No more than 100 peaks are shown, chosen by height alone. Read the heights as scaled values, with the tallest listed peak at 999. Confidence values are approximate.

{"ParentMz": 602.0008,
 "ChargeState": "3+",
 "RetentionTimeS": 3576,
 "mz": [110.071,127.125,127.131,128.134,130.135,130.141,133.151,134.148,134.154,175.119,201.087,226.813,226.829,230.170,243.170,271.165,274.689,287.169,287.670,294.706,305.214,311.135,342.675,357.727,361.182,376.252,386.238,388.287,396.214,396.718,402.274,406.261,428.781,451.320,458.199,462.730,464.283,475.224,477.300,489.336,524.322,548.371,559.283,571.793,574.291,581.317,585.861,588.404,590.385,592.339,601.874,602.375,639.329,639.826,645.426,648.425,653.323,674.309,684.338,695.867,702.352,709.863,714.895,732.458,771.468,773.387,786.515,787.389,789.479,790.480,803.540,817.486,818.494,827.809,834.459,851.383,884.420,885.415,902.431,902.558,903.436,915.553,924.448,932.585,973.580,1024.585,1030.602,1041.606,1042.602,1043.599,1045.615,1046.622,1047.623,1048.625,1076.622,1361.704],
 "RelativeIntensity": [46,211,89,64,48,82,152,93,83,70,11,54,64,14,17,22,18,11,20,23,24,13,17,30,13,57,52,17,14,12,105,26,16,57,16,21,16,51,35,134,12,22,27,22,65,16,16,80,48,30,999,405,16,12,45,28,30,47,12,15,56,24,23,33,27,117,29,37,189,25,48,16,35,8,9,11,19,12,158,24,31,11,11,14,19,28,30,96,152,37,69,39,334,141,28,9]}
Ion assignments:
- reporter, 127.125
- reporter, 127.131
- reporter, 128.134
- reporter, 130.135
- reporter, 130.141
- reporter, 133.151
- reporter, 134.148
- reporter, 134.154
- y1, 175.119
- whole tag, 305.214
- y6-H2O++, 342.675
- y3, 361.182
- b1, 376.252
- y4-NH3, 458.199
- y4, 475.224
- b2, 489.336
- y5, 574.291
- b3, 588.404
- b4, 645.426
- y6-H2O, 684.338
- y6, 702.352
- b5, 732.458
- b6-H2O, 771.468
- y7, 773.387
- b6, 789.479
- b6 isotope, 790.480
- y8-H2O, 884.420
- y8, 902.431
- b7, 902.558
- y8 isotope, 903.436
Top hit: [+304.2071]-ALVGSGIEAQVNGER (near certain, 99%)
Modifications: a TMTpro tag on the N-terminus | Calculated monoisotopic mass: 1802.9811 Da | Precursor mass error: -0.3 ppm | Intensity explained: 36% | Residues whose order the peaks leave open: G13-E14

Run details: Proteolysis was carried out with trypsin. Instrument = Orbitrap Fusion Lumos.